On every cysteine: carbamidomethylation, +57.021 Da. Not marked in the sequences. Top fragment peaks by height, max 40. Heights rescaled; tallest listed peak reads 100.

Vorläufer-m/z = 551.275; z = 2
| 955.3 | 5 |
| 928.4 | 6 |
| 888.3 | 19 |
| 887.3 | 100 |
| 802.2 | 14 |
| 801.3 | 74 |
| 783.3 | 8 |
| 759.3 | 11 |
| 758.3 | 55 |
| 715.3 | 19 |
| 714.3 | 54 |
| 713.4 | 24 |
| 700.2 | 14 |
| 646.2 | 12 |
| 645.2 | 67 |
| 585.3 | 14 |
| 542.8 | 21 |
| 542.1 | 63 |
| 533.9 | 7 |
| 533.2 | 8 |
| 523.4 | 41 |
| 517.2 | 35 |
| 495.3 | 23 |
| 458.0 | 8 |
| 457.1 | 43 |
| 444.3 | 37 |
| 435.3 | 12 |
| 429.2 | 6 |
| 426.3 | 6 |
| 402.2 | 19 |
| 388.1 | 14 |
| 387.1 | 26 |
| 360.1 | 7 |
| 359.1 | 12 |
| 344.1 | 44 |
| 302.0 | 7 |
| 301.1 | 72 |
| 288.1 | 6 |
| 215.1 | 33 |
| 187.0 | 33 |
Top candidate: DVEIQDTPGK (confident)
Mods: none
Backbone bonds with an ion: 7 of 9
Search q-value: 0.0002
Measured neutral mass: 1100.535 Da
Stretches of unproven order: D1-V2, P8-G9
Peak labels: a2 = 187.0, b2 = 215.1, y3 = 301.1, b3 = 344.1, y4 = 402.2, a4 = 429.2, y8-H2O++ = 435.3, y8++ = 444.3, b4 = 457.1, b4 M+1 = 458.0, y5 = 517.2, precursor-H2O++ = 542.1, b5 = 585.3, y6 = 645.2, y6 M+1 = 646.2, b6 = 700.2, y7 = 758.3, y7 M+1 = 759.3, b7-H2O = 783.3, b7 = 801.3, b7 M+1 = 802.2, y8 = 887.3, y8 M+1 = 888.3, b9 = 955.3

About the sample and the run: Mass spectrometer: Orbitrap Fusion ETD. Fragmentation method: CID. Fragment tolerance: 0.5 m/z. Material: synthetic peptides.